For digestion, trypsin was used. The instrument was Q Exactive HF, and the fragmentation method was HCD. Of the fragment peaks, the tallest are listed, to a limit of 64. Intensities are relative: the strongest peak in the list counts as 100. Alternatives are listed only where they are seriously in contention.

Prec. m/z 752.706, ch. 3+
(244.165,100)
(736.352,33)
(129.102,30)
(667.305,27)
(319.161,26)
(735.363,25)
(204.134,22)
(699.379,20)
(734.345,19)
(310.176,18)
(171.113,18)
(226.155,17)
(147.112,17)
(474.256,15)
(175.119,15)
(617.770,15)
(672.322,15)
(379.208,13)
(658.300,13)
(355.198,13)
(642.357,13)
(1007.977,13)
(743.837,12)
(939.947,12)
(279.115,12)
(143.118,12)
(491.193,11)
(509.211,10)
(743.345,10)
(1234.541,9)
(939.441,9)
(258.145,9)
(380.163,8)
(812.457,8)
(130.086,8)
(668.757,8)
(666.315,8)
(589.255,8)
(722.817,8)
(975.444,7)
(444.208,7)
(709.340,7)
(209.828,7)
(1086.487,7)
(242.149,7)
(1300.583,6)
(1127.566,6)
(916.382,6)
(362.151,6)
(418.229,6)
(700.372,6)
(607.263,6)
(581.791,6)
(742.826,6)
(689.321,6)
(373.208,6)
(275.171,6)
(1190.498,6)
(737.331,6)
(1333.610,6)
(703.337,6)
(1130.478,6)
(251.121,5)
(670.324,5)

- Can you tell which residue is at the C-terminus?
  K (lysine).

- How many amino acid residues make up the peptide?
  Peptide length = 20 residues.

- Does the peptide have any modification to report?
  Modifications to report: none.

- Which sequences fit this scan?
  {"LQHYQESDKGEELGPGNVQK": "firm"}

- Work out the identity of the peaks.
  129.102 [y1-H2O] | 130.086 [y1-NH3] | 147.112 [y1] | 242.149 [b2] | 258.145 [y2-NH3] | 275.171 [y2] | 379.208 [b3] | 642.357 [y6] | 658.300 [b11++] | 670.324 [b5] | 672.322 [y18+++] | 699.379 [y7] | 722.817 [b12++] | 812.457 [y8] | 939.441 [y17++] | 939.947 [y17++ M+1] | 1007.977 [y18++] | 1127.566 [y11]